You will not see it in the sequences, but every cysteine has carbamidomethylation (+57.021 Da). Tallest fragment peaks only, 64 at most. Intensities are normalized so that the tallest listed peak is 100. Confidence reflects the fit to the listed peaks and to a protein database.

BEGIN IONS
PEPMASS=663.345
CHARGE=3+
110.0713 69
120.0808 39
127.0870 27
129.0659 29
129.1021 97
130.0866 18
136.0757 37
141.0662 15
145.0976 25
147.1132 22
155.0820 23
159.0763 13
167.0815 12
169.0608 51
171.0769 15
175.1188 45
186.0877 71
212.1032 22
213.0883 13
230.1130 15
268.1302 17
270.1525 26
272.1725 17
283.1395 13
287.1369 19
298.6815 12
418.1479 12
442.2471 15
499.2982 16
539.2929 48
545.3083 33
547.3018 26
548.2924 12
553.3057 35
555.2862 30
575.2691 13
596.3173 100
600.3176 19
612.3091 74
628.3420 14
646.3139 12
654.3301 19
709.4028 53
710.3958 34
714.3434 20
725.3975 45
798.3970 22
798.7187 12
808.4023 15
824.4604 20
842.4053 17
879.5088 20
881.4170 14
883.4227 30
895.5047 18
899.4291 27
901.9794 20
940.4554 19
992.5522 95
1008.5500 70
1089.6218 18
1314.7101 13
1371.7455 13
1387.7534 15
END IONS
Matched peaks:
b2-NH3+: 169.0608
y1+: 175.1188
b2+: 186.0877
int. GPP[Oxidation]: 268.1302
y5++: 270.1525
y2+: 272.1725
b3+: 287.1369
y4+: 442.2471
y5+: 539.2929
y11++: 545.3083
b13-NH3++: 575.2691
y6+: 596.3173
y7+: 709.4028
b9+: 842.4053
y9+: 879.5088
b10-H2O+: 881.4170
b10+: 899.4291
y19++: 901.9794
y10+: 992.5522
y11+: 1089.6218
y15+: 1387.7534
Best candidate: GQTGEKGP[Oxidation]AGPP[Oxidation]GLLGPP[Oxidation]GPR - 0.60; or anything else - 0.40
Precursor neutral mass: 1987.013 Da

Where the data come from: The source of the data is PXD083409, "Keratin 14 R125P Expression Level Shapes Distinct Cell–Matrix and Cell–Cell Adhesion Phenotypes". The origin of the sample is Homo sapiens. The sample: material: integrin adhesion complexes from keratinocytes; time: 72 h culture; extract: DTBP-crosslinked integrin adhesion complex isolation, in-gel trypsin digestion. Digestion of the proteins employed trypsin. The peptides were measured on Q Exactive HF.